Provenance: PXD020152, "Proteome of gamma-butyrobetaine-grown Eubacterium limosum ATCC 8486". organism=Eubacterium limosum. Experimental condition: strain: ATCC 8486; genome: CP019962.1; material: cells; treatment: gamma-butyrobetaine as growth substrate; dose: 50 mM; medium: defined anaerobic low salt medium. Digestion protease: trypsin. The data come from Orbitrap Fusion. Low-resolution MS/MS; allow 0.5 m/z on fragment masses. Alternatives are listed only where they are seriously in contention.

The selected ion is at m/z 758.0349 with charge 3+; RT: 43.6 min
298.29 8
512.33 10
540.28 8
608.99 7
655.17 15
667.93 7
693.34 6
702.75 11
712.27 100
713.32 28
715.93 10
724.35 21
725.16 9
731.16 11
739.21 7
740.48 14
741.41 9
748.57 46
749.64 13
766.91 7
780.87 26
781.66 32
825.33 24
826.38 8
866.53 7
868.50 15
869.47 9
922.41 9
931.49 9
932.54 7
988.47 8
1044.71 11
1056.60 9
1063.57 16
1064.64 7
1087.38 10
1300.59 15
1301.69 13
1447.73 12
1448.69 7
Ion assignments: y4+ (540.28), y5+ (655.17), y6+ (712.27), y7+ (825.33), y9+ (1087.38), y10++ (608.99), y12++ (702.75), y13++ (766.91), y16++ (931.49), y18++ (1044.71), b3+ (298.29), b5+ (512.33), b7+ (740.48), b8+ (868.50), b10+ (1056.60), b12+ (1300.59), b13+ (1447.73), b13++ (724.35), b14++ (780.87), b19++ (1063.57), y16-H2O++ (922.41), y6+ isotope (713.32), b7+ isotope (741.41), y7+ isotope (826.38), b8+ isotope (869.47), b12+ isotope (1301.69), b13+ isotope (1448.69)
Proposed sequence: LAILTDIQGMEDFLGDMDFK
Assignment confidence: confident
Mods: none
Chemical formula: C101H158N22O33S2
Theoretical neutral mass: 2271.0803 Da
Mass error: +1.1 ppm
Matched intensity: 72%
Backbone bonds with an ion: 14 of 19
Protein's organism: Eubacterium limosum